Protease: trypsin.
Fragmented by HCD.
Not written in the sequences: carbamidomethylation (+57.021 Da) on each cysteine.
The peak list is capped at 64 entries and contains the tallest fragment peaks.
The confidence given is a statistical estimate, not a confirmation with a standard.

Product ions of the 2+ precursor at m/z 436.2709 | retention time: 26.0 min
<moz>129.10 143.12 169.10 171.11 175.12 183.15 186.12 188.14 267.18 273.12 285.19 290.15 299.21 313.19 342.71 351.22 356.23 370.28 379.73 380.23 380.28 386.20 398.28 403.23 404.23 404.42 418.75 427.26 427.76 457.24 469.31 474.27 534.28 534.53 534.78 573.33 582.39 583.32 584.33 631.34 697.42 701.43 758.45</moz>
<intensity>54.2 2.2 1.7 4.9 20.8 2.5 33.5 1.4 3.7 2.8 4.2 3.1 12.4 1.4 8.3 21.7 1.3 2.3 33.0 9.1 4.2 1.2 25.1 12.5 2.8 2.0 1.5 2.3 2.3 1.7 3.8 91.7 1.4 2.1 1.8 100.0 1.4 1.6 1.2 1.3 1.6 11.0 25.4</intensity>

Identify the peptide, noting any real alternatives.
* LGKVAIDR [secure]

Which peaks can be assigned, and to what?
{"a2": 143.12, "b2": 171.11, "y1": 175.12, "int(GK)": 186.12, "y2-17": 273.12, "int(GKV)": 285.19, "y2": 290.15, "b3": 299.21, "y6-17^2+": 342.71, "y6^2+": 351.22, "int(GKVA)": 356.23, "a4": 370.28, "y7^2+": 379.73, "y3-17": 386.20, "b4": 398.28, "y3": 403.23, "parent-18^2+": 427.26, "parent-18^2+ M+1": 427.76, "y4-17": 457.24, "b5": 469.31, "y4": 474.27, "y5": 573.33, "b6": 582.39, "b7": 697.42, "y6": 701.43, "y7": 758.45}

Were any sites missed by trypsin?
Missed after K3; count 1.